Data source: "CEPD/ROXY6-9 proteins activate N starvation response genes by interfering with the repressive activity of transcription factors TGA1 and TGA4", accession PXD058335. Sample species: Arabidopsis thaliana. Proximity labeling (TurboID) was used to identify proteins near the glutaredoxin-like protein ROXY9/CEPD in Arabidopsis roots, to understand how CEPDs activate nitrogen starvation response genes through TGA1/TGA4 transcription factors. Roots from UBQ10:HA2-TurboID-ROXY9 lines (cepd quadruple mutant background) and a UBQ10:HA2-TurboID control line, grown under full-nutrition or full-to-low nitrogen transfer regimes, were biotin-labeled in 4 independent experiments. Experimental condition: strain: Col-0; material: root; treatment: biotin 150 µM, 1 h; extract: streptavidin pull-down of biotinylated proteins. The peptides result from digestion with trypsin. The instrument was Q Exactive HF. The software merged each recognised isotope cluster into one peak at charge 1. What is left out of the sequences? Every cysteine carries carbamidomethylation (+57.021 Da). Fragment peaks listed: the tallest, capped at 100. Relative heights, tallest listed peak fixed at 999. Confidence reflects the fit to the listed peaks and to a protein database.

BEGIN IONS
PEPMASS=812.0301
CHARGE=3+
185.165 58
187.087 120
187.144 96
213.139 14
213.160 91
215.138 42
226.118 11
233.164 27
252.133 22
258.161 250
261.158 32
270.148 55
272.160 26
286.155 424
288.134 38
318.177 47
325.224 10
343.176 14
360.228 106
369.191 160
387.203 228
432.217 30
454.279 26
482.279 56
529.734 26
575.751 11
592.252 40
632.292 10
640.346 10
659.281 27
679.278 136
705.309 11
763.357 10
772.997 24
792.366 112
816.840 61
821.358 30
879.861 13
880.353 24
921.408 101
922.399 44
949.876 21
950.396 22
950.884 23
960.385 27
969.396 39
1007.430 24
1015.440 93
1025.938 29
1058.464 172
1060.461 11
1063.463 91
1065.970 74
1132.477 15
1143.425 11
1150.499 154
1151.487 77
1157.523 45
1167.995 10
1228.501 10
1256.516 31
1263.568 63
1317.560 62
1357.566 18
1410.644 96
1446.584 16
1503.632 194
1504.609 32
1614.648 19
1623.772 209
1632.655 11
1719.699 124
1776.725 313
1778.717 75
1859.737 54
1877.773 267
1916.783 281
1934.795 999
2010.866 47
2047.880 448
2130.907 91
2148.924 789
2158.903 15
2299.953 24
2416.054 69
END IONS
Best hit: VWTLGTGSEGECVHELSCNGNK
Probability: 0.99
Mods: only the fixed ones
Monoisotopic mass: 2433.0689 Da
Error: -0.2 ppm
Share of listed intensity explained: 76%
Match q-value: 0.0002
Explained peaks: 187.144 = int(TL-CO), 215.138 = int(TL), 258.161 = a2, 261.158 = y2, 272.160 = int(TLG), 286.155 = b2, 288.134 = int(WT), 318.177 = y3, 369.191 = b3-H2O, 387.203 = b3, 432.217 = y4, 482.279 = b4-H2O, 529.734 = y9^2, 592.252 = y5, 640.346 = b6-H2O, 659.281 = y11^2, 679.278 = y6, 792.366 = y7, 816.840 = y14^2, 879.861 = y16-H2O^2, 880.353 = y16-NH3^2, 921.408 = y8, 1015.440 = y19-H2O^2, 1058.464 = y9, 1065.970 = y20-H2O^2, 1157.523 = y10, 1167.995 = y21^2, 1317.560 = y11, 1503.632 = y13, 1614.648 = y14-H2O, 1632.655 = y14, 1719.699 = y15, 1776.725 = y16, 1859.737 = y17-H2O, 1877.773 = y17, 1916.783 = y18-H2O, 1934.795 = y18, 2047.880 = y19, 2130.907 = y20-H2O, 2148.924 = y20